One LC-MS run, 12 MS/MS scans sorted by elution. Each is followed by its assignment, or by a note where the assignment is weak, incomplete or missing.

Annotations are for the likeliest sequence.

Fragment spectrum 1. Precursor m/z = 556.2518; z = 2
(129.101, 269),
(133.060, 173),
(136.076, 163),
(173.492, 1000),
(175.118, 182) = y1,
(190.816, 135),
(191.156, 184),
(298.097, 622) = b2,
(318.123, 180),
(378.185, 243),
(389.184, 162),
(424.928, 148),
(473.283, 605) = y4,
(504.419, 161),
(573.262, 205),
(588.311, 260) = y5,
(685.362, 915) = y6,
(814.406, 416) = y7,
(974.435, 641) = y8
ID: HC[Carbamidomethyl]EPN[Deamidated]QGLR
How sure: 98%
Intensity explained: 55%
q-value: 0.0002
Protein match: Tumor necrosis factor receptor superfamily member 5 (Cd40, P27512)

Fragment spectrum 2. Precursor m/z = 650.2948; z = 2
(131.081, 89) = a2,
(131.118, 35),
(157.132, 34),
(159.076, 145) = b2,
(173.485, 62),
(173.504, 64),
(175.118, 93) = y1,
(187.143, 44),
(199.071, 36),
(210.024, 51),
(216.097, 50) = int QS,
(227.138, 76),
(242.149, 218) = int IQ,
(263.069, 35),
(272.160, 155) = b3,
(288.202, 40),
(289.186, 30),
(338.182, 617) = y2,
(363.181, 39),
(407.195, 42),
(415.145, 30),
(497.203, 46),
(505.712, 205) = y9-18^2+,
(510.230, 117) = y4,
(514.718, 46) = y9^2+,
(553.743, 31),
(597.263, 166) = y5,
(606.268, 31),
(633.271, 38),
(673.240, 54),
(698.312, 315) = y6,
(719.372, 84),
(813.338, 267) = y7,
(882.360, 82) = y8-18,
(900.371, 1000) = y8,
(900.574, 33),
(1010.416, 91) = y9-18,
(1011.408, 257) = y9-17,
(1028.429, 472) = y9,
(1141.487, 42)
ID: SAIQSDTSGDYR
How sure: 99%
Intensity explained: 82%
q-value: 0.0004
Protein match: Annexin A3 (Anxa3, O35639)
Cleavage: one end was not made by the enzyme

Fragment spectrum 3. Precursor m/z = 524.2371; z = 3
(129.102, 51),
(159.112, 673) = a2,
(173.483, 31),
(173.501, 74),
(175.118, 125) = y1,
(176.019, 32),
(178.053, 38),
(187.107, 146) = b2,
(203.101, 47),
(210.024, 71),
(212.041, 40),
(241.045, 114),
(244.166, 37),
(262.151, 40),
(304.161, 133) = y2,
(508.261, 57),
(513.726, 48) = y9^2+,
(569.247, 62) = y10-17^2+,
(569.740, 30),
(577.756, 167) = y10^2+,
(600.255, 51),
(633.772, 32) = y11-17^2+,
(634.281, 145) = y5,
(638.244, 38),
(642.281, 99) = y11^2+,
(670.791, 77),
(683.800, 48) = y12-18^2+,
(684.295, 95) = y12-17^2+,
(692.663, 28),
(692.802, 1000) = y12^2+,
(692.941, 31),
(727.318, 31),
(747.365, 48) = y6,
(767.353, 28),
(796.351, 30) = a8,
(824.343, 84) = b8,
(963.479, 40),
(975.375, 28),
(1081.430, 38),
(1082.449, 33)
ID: SVTEQGAELSNEER plus a sodium ion in place of a proton (+21.982 Da), site not determined
How sure: 90%

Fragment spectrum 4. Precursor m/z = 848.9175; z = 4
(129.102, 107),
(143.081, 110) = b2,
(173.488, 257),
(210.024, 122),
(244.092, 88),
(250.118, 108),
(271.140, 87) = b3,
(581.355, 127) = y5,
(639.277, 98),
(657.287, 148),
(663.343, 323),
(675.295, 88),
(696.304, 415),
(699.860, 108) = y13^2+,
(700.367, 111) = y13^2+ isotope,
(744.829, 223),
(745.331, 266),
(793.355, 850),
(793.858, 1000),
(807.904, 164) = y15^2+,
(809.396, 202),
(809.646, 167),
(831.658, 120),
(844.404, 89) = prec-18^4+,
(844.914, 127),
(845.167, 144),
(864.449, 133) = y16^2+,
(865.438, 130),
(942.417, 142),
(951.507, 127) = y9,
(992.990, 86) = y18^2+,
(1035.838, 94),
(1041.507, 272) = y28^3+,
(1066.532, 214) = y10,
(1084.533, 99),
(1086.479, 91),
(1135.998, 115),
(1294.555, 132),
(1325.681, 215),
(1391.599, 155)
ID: AAQDSDLVKHEVDQELTDGFKN[Deamidated]GQNAAVVHR
How sure: 90%
Intensity explained: 21%
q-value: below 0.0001
Protein match: Torsin-1A-interacting protein 1 (Tor1aip1, Q921T2)

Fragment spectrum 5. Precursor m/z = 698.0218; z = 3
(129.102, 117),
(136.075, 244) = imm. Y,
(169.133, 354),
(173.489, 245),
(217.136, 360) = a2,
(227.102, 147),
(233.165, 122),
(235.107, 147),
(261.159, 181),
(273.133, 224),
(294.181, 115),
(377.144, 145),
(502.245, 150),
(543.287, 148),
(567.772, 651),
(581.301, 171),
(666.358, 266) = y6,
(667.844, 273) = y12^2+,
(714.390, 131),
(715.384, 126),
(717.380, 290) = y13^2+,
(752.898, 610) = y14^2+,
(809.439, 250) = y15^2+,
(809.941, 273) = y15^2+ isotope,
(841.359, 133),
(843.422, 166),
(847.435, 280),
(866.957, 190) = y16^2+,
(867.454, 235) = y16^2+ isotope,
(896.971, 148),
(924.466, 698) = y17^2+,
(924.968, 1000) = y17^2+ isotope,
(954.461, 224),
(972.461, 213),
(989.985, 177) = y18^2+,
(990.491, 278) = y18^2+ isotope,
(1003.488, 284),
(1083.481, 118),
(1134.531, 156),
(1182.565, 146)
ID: LMDDLAVAQRPTDYGGLTR
How sure: 90%
Intensity explained: 50%
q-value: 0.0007
Protein match: Steryl-sulfatase (Sts, P50427)
Cleavage: one end was not made by the enzyme

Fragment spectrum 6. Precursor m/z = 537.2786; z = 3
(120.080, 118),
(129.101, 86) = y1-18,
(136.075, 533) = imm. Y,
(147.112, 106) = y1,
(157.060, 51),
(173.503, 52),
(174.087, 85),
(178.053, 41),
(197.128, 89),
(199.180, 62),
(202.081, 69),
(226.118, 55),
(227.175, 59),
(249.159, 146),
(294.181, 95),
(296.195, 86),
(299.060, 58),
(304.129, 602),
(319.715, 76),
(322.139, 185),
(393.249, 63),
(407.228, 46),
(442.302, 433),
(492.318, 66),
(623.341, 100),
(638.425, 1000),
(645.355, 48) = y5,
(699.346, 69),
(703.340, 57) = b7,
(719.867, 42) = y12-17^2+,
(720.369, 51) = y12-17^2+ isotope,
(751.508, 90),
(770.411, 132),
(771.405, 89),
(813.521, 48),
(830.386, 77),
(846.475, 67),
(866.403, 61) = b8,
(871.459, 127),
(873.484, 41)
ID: GPQEVAVYVQEIQK with a sodium ion in place of a proton (+21.982 Da) (unlocalised)
How sure: 35%
Alternatives: other, probability 65%

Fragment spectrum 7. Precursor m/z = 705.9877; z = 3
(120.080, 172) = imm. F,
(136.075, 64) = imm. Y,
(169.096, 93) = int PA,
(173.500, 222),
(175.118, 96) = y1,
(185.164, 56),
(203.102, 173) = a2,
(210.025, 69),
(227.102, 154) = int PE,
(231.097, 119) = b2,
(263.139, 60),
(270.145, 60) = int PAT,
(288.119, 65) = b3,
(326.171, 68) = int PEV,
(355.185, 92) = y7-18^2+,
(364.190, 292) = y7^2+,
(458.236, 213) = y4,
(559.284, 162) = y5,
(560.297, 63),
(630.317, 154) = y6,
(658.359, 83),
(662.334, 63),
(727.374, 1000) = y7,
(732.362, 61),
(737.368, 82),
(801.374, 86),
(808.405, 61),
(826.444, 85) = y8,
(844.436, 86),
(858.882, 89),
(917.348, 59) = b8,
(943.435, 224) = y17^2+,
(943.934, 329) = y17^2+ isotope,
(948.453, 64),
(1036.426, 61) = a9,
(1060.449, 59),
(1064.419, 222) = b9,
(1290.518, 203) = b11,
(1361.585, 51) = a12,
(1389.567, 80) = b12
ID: TEGLDYDTFPEVPATPGER + a sodium ion in place of a proton (+21.982 Da) (site open)
How sure: 90%
Protein match: Solute carrier family 2, facilitated glucose transporter member 6 (Slc2a6, Q3UDF0)

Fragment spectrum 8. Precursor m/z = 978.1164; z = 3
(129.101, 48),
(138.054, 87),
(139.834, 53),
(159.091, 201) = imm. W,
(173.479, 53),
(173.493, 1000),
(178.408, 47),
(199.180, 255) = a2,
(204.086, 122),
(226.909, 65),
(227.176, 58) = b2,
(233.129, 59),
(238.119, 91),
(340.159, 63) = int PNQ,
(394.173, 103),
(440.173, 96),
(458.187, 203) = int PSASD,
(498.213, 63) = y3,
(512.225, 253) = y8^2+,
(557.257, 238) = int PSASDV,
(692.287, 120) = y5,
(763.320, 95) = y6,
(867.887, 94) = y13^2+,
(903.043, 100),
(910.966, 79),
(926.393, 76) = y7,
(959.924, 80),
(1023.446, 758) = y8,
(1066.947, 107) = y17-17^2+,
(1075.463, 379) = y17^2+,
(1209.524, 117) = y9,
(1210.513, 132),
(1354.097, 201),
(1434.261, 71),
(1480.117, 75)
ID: IIPSASDVPTGC[Carbamidomethyl]PNQWWPYAGHC[Carbamidomethyl]YR
How sure: 90%
Intensity explained: 55%
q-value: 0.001
Protein match: Macrophage mannose receptor 1 (Mrc1, Q61830)
Cleavage: one end was not made by the enzyme

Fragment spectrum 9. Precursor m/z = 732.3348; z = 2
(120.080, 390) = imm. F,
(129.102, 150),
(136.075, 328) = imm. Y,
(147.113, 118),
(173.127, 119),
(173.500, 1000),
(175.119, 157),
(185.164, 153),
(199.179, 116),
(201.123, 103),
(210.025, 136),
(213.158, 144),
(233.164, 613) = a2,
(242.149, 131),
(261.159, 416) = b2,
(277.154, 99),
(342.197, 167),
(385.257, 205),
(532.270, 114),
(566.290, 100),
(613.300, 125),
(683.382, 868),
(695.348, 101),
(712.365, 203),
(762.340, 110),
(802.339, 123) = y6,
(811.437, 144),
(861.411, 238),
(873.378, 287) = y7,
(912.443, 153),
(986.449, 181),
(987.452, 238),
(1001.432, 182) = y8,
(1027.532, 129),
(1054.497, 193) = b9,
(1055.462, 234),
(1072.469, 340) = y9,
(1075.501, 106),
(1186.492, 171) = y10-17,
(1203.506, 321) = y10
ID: LFMAQALQEYNN and a sodium ion in place of a proton (+21.982 Da), position not fixed by the fragments
How sure: 90%

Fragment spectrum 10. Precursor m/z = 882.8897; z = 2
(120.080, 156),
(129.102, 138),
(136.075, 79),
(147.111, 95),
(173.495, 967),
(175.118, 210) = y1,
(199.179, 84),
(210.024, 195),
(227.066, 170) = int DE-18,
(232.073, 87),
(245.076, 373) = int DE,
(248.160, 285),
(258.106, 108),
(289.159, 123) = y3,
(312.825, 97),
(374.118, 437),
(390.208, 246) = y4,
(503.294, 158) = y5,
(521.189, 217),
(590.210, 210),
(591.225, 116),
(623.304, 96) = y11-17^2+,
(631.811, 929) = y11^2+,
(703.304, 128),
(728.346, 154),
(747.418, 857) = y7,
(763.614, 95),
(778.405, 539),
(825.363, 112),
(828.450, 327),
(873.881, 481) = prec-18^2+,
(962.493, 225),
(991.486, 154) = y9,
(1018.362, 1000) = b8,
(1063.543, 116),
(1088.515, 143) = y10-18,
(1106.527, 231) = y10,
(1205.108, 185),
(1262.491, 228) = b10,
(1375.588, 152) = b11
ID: C[Pyro-carbamidomethyl]MLDRDEDMLITGGR
How sure: 70%
Alternatives: other, probability 30%

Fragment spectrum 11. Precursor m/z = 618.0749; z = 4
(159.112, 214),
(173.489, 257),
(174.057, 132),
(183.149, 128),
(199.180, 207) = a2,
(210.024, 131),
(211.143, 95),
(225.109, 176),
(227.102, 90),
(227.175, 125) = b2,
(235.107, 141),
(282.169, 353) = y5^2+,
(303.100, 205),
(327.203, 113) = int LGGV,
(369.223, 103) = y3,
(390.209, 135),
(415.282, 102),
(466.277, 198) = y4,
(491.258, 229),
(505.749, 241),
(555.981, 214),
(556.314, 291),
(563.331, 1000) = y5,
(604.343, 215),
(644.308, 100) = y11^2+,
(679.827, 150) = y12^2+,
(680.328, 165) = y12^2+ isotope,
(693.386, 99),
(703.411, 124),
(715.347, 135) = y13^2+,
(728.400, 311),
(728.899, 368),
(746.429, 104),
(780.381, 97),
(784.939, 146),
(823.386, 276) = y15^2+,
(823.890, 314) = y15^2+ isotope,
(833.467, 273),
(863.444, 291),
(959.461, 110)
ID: ILGGVISAISEAAAQYNPEPPPPR and a sodium ion in place of a proton (+21.982 Da), position not fixed by the fragments
How sure: 40%
Alternatives: other, probability 60%

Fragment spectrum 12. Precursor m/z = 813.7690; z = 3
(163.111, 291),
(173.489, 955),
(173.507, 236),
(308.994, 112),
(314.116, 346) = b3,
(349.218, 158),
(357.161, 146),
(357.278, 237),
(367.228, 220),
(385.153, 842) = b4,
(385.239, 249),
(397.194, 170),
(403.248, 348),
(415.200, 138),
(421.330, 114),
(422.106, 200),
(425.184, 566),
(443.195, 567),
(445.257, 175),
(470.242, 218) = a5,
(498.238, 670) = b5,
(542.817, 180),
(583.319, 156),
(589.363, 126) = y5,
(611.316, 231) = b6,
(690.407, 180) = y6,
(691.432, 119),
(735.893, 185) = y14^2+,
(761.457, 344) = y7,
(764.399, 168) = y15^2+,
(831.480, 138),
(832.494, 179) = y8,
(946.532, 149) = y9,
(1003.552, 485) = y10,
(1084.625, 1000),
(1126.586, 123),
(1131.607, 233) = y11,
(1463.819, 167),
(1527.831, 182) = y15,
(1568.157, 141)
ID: C[Pyro-carbamidomethyl]LGAIITTVGPELQGNAATISTIR
How sure: 70%
Alternatives: other, probability 30%

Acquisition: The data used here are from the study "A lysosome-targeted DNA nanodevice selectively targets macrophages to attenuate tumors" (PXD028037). organism=Mus musculus. The study asks why tumor-associated macrophages cross-present antigens poorly, linking this to hyperactive lysosomal cysteine protease activity, and tests a lysosome-targeted DNA nanodevice (E64-DNA) that inhibits these proteases in mouse tumor models. Proteomics compared whole-cell lysates of M1 and M2 bone marrow-derived macrophages and sorted M1-like and M2-like tumor-associated macrophages. Proteins were subjected to digestion with trypsin. Note that the data were acquired on Orbitrap Fusion Lumos with HCD fragmentation.